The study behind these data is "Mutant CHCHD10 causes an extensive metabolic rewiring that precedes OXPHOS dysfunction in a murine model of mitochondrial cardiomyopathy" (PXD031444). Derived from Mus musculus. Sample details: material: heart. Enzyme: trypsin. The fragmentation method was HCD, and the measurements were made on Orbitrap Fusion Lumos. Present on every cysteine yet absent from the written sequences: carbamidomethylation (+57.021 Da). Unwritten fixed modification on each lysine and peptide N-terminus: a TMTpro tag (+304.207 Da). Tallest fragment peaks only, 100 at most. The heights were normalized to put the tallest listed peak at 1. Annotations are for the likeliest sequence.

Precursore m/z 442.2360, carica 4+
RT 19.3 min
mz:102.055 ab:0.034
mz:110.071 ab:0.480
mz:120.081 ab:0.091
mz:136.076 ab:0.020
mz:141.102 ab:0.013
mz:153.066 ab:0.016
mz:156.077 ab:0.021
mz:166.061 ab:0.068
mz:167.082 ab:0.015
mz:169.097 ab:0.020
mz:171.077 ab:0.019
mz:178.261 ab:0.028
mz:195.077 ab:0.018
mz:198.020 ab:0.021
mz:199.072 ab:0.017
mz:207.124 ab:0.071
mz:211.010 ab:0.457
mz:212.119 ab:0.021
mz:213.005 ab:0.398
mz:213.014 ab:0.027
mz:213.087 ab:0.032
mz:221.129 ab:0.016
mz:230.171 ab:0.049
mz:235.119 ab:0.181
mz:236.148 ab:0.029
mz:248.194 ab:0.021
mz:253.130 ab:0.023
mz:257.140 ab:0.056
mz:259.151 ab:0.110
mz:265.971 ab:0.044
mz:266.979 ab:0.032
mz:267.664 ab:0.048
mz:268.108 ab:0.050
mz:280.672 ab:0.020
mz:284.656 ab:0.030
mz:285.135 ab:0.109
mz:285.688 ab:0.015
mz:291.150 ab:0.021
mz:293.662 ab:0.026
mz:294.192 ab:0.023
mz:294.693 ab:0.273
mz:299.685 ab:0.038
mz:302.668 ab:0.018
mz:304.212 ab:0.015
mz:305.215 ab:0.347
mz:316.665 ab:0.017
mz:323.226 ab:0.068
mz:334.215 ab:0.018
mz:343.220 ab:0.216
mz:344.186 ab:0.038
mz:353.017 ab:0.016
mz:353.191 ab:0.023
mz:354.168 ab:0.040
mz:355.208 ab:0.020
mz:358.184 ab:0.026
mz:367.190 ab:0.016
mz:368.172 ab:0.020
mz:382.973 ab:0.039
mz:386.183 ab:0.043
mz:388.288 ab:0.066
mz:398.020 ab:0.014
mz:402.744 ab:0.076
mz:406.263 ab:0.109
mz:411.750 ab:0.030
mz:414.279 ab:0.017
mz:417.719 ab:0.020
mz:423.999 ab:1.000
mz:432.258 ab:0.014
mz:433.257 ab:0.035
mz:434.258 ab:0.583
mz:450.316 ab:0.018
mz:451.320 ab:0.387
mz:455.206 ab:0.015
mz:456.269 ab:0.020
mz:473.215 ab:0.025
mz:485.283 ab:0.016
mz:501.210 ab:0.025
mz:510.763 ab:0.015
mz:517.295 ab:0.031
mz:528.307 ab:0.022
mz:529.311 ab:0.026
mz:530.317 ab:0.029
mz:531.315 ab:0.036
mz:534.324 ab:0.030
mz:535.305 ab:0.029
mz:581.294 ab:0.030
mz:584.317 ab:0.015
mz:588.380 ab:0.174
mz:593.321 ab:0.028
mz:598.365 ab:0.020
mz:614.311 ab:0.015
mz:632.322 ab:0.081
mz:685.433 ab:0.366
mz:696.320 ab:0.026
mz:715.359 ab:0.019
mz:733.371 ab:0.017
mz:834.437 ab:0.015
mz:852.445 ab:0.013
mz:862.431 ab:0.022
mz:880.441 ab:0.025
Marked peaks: y1 +K 451.32, y2 +H 588.38, y2 2+ 294.69, y3 +P 685.43, y3 2+ 343.22, y4 2+ +H 411.75, y5 2+ +F 485.28, y7 2+ +DT 593.32, b1 +E 434.26, b2 +M(ox) 581.29, b3 +D 696.32, y7-H2O 2+ 584.32, b2-CH4SO 517.30, b3-CH4SO 632.32, b4-CH4SO 733.37, b5-CH4SO 880.44, a1 406.26, internal TFH-H2O 368.17, internal TFH 386.18, internal DTFH 501.21, imm(E) 102.06, imm(H) 110.07, imm(F) 120.08, whole tag 305.22
Leading candidate: EM(ox)DTFHPHK
ID confidence: 99%
Calculated mass: 1764.9114 Da
Error: +2.0 ppm
Cleavages seen: 8 of 8
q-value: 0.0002
Protein match: Nidogen-1 (Nid1, P10493)
Organism: Mus musculus
Measured neutral mass: 1764.915 Da